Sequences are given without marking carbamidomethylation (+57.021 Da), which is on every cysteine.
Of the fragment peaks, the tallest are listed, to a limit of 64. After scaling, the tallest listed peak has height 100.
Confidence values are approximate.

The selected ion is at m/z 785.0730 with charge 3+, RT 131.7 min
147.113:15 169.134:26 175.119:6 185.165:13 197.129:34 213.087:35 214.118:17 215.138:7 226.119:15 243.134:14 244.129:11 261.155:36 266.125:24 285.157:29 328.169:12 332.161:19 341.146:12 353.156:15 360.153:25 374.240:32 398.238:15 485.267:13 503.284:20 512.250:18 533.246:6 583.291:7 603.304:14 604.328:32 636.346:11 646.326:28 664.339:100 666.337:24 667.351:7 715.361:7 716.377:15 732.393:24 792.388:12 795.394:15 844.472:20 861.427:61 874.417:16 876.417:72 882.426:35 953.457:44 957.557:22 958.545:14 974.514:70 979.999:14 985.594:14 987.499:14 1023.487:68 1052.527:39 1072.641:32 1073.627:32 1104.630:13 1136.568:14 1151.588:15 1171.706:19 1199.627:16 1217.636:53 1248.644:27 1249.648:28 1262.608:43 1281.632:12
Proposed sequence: HQSPTLPDFLGSVLEQTELNK
Confidence: 0.99
Theoretical neutral mass: 2352.1961 Da
Explained intensity: 57%
Backbone bonds with an ion: 14 of 20
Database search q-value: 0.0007
Protein: Uncharacterized protein (Bd1096, Q6MNY0)
Residues: 47-67
Measured neutral mass: 2352.197 Da
Residues the ladder does not order: H1-Q2, P4-L6, P7-D8, G11-V13
Identified fragments: 147.113 is y1 | 261.155 is y2 | 374.240 is y3 | 503.284 is y4 | 604.328 is y5 | 732.393 is y6 | 861.427 is y7 | 974.514 is y8 | 1217.636 is y11 | 266.125 is b2 | 353.156 is b3 | 664.339 is b6 | 876.417 is b8 | 1023.487 is b9 | 512.250 is b9²⁺ | 1136.568 is b10 | 244.129 is y2-NH3 | 485.267 is y4-H2O | 715.361 is y6-NH3 | 1199.627 is y11-H2O | 533.246 is b5-H2O | 646.326 is b6-H2O | 1262.608 is b12-H2O | 636.346 is a6 | 197.129 is int TL-H2O | 213.087 is int PD | 215.138 is int TL | 243.134 is int LE | 360.153 is int PDF

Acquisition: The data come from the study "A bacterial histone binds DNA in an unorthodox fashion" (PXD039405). Sample details: organism: Bdellovibrio bacteriovorus; material: cells; extract: whole cell extract; method: Q Exactive, HCD, 120 min gradient. Proteolysis: trypsin. Fragmentation method: HCD.